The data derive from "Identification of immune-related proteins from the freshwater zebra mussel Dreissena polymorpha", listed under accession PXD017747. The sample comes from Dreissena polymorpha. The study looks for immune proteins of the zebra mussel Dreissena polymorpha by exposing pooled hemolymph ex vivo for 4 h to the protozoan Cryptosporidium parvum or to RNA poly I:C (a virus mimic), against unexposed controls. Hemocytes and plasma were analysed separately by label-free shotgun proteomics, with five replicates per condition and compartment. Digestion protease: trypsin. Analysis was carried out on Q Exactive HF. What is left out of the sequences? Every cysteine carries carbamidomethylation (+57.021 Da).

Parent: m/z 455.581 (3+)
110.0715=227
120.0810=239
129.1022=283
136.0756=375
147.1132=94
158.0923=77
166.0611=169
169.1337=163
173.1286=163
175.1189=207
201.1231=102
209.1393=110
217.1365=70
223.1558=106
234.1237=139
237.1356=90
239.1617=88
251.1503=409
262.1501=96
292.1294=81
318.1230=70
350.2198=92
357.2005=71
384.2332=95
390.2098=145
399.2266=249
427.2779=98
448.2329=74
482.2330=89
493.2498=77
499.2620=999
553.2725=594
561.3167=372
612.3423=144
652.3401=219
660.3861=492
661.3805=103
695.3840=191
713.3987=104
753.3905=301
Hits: {"RINDITVYQSR": 0.99}
Modified residues: none
Elemental formula: C58H97N19O19
Theoretical neutral mass: 1363.7208 Da
Bond coverage: 8 of 10
Source protein: C-type lectin domain-containing protein (DPMN_100969, A0A9D4R7X0)
Protein positions: 206-216
Protein's organism: Dreissena polymorpha
Annotated peaks:
- 136.08: immonium Y
- 158.09: y1-NH3
- 173.13: TV-CO internal
- 175.12: y1
- 201.12: TV internal
- 262.15: y2
- 292.13: YQ internal
- 357.20: b6++
- 384.23: b3
- 390.21: y3
- 482.23: b4-NH3
- 499.26: b4
- 553.27: y4
- 612.34: b5
- 652.34: y5
- 695.38: b6-H2O
- 713.40: b6
- 753.39: y6